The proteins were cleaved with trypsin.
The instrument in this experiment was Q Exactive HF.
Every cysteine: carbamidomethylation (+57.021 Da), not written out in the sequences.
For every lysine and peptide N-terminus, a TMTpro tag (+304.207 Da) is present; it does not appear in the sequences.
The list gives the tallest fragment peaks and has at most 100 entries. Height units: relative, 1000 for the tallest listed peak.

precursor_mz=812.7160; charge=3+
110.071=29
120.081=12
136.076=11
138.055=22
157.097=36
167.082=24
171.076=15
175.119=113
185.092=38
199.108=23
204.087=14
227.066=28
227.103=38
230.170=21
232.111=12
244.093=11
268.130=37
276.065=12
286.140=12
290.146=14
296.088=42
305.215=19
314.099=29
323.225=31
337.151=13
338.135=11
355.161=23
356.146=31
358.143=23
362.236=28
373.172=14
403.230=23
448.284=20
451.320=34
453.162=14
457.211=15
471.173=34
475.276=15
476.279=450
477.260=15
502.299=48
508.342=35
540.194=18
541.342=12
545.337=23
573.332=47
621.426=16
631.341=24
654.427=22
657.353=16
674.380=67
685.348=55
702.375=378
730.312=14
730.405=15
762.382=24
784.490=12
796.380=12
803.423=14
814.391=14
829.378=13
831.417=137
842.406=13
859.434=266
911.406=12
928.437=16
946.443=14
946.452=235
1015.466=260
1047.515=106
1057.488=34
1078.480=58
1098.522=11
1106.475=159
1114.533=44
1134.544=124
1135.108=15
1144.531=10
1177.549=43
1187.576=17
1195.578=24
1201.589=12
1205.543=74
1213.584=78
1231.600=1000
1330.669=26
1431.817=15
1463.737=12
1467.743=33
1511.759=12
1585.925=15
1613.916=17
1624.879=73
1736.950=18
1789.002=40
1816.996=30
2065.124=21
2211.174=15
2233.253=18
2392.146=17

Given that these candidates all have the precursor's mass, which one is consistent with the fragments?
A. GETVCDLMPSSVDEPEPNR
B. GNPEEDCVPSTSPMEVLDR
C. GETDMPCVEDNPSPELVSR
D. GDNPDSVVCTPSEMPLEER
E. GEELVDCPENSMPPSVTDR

GNPEEDCVPSTSPMEVLDR, option B.

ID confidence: 0.99
Peak labels:
* 175.119 = y1
* 290.146 = y2
* 403.230 = y3
* 502.299 = y4
* 631.341 = y5
* 762.382 = y6
* 859.434 = y7
* 1047.515 = y9
* 1134.544 = y10
* 1231.600 = y11
* 1330.669 = y12
* 362.236 = b1
* 476.279 = b2
* 573.332 = b3
* 702.375 = b4
* 831.417 = b5
* 946.443 = b6
* 1106.475 = b7
* 1205.543 = b8
* 842.406 = y7-NH3
* 1213.584 = y11-H2O
* 685.348 = b4-NH3
* 814.391 = b5-NH3
* 928.437 = b6-H2O
* 448.284 = a2
* 545.337 = a3
* 674.380 = a4
* 803.423 = a5
* 1078.480 = a7
* 1177.549 = a8
* 157.097 = int(PS-CO)
* 167.082 = int(PS-H2O)
* 185.092 = int(PS)
* 199.108 = int(PE-CO)
* 227.103 = int(PE)
* 268.130 = int(PST-H2O)
* 276.065 = int(DC)
* 286.140 = int(PST)
* 338.135 = int(PEE-H2O)
* 356.146 = int(PEE)
* 358.143 = int(PME)
* 373.172 = int(PSTS)
* 457.211 = int(PMEV)
* 471.173 = int(PEED)
* 305.215 = tag ion